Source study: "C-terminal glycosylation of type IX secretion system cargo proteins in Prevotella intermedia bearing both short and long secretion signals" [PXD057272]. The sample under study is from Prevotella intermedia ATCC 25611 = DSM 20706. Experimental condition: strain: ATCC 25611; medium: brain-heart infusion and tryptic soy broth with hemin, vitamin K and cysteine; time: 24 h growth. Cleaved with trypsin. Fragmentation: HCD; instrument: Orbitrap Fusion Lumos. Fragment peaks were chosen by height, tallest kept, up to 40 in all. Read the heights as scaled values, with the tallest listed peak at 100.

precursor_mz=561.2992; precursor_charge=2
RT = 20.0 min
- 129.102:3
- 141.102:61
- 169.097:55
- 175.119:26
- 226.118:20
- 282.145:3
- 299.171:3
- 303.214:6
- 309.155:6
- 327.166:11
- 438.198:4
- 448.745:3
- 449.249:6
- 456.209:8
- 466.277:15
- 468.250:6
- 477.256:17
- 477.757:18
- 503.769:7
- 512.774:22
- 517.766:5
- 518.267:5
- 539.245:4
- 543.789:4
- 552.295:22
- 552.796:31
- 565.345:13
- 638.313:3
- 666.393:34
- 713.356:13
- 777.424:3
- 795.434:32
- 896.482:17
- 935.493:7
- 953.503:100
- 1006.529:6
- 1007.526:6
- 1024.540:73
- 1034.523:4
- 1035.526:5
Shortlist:
#1 PAGTETVYKR	secure
Bond coverage: 9 of 9
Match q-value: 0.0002
Fragment assignments: 953.503 y(8); 1024.540 y(9); 141.102 a(2); 169.097 b(2); 666.393 y(5); 795.434 y(6); 175.119 y(1); 512.774 y(9)++; 552.295 parent-H2O++; 226.118 b(3); 477.757 y(8)++ M+1; 477.256 y(8)++; 896.482 y(7); 466.277 y(3); 565.345 y(4); 327.166 b(4); 456.209 b(5); 935.493 y(8)-H2O; 503.769 y(9)-H2O++; 309.155 b(4)-H2O; 1007.526 y(9)-H2O M+1; 449.249 y(3)-NH3; 303.214 y(2); 468.250 y(8)-H2O++; 1006.529 y(9)-H2O; 539.245 b(6)-H2O; 438.198 b(5)-H2O; 638.313 b(7)-H2O; 299.171 a(4); 777.424 y(6)-H2O; 448.745 y(7)++